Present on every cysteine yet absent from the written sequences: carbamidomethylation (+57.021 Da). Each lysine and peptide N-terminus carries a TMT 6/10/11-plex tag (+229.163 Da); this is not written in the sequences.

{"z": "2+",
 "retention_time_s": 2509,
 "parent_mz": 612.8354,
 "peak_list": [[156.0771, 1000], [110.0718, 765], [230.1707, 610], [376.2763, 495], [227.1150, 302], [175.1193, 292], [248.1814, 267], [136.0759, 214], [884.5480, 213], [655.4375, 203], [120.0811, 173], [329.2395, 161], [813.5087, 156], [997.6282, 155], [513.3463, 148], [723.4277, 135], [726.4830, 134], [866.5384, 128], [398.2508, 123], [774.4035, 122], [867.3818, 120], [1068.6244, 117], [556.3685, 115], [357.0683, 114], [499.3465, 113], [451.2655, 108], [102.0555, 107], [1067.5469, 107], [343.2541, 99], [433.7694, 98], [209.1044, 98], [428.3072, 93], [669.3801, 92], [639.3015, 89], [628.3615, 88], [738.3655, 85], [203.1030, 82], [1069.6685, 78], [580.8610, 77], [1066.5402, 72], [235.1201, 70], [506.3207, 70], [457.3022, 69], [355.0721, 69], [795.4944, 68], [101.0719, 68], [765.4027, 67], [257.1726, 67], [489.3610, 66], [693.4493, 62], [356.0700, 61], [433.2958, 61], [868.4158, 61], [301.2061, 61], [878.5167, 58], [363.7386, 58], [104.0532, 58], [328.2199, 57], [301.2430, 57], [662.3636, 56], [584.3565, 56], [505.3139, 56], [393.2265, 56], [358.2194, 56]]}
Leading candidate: NLMADYLR (very likely)
Molecular formula: C51[13C]4H90N13[15N]O15S; Calculated mass: 1223.6535 Da; Mass error: +2.2 ppm; Explained intensity: 16%; Bond coverage: 3 of 7; From protein: REX1, RNA exonuclease 1 homolog (S. cerevisiae), isoform CRA_a (Rexo1, A6K8J6); Protein positions: 1163-1170; Measured neutral mass: 1223.656 Da
Fragment ions: 104.0532 = imm(M), 136.0759 = imm(Y), 175.1193 = y1+, 230.1707 = cleaved tag, 451.2655 = y3+, 457.3022 = b2+, 774.4035 = b5+

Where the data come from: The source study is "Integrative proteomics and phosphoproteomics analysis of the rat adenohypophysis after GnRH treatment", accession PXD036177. Species sampled: Rattus norvegicus. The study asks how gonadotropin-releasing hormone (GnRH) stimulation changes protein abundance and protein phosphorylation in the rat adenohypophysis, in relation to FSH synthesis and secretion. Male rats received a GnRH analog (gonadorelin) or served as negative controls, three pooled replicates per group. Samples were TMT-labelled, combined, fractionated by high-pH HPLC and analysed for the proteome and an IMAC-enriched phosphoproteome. Adenohypophysis lysed in 8 M urea, reduced, alkylated, trypsin digested, TMT labelled, high-pH reverse-phase fractionated, IMAC phosphopeptide enrichment; EASY-nLC 1200 nanoLC coupled to Q Exactive HF-X, DDA, MaxQuant. Sample conditions: material: adenohypophysis; multiplexed conditions: negative control and GnRH (gonadorelin) treated. Cleavage enzyme: trypsin. The spectra were recorded with HCD fragmentation.